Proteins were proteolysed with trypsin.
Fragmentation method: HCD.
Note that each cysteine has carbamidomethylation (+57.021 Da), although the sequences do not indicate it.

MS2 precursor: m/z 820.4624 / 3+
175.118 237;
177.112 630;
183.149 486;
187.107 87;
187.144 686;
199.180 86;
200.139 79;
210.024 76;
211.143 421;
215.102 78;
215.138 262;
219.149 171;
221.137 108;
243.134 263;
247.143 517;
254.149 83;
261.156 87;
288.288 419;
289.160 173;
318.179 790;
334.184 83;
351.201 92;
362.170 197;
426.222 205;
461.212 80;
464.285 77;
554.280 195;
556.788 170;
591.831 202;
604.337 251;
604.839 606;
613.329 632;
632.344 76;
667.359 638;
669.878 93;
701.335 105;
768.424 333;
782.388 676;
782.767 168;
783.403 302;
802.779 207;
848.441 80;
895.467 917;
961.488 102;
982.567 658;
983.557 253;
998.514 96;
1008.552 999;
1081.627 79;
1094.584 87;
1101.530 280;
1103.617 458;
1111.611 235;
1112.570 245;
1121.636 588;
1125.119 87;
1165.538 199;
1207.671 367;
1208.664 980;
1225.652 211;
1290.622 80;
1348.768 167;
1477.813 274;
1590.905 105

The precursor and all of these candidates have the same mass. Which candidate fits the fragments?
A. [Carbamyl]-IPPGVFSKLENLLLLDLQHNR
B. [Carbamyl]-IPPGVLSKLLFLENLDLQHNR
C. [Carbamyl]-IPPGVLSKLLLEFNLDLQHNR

(A)
Matched fragment ions of the b and y series: 21 for A, 11 for B and 11 for C.

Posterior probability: 99%
Peak annotations:
  175.118 y1
  215.138 int. LE-CO
  219.149 int. VF-CO
  243.134 int. LE
  247.143 int. VF
  254.149 b2
  289.160 y2
  334.184 y5++
  351.201 b3
  426.222 y3
  554.280 y4
  613.329 b11++
  667.359 y5
  669.878 b12++
  782.388 y6
  895.467 y7
  982.567 b9
  1008.552 y8
  1094.584 b10-NH3
  1103.617 y19++
  1111.611 b10
  1121.636 y9
  1225.652 b11
  1348.768 y11
  1477.813 y12
  1590.905 y13